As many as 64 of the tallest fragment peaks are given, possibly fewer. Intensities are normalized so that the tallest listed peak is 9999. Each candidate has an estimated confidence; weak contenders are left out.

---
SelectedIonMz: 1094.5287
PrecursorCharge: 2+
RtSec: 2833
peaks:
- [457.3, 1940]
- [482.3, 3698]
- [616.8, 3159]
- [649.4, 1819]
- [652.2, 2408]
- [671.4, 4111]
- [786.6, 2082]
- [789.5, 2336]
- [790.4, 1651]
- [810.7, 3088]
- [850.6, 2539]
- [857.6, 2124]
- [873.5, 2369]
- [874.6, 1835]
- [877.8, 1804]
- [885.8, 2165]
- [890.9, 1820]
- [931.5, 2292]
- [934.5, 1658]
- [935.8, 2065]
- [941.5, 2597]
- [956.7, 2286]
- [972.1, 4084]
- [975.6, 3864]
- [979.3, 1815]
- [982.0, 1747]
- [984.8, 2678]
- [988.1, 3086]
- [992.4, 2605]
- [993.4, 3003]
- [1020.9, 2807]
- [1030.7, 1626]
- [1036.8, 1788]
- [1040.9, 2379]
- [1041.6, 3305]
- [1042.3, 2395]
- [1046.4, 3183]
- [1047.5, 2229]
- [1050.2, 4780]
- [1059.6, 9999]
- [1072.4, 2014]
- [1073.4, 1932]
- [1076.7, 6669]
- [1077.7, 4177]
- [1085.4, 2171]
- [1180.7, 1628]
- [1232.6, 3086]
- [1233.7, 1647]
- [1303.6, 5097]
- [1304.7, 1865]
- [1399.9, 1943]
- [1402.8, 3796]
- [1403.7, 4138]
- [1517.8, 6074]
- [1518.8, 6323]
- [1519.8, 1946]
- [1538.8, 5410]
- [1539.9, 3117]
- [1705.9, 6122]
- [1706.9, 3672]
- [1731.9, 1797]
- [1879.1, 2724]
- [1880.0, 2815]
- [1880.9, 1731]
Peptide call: [+26.0157]-RYVNTEGEQEAVDTLFYK
Probability: 0.30
Peaks accounted for:
y3: 457.3
b10++: 616.8
y5: 671.4
y6: 786.6
b6: 789.5
y8: 956.7
b8: 975.6
b10: 1232.6
b10 isotope: 1233.7
b11: 1303.6
b11 isotope: 1304.7
y12: 1399.9
b12: 1402.8
b12 isotope: 1403.7
b13: 1517.8
b13 isotope: 1518.8
b15: 1731.9

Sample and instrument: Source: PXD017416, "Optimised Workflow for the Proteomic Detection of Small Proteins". Organism: Bacillus subtilis subsp. subtilis str. 168. Sample conditions: strain: 168 trp+; material: cells (intracellular proteins); extract: Lys-C digest; method: LTQ Orbitrap Elite, CID. MS/MS fragmentation: CID. MS2 resolution: low (0.5 m/z tolerance).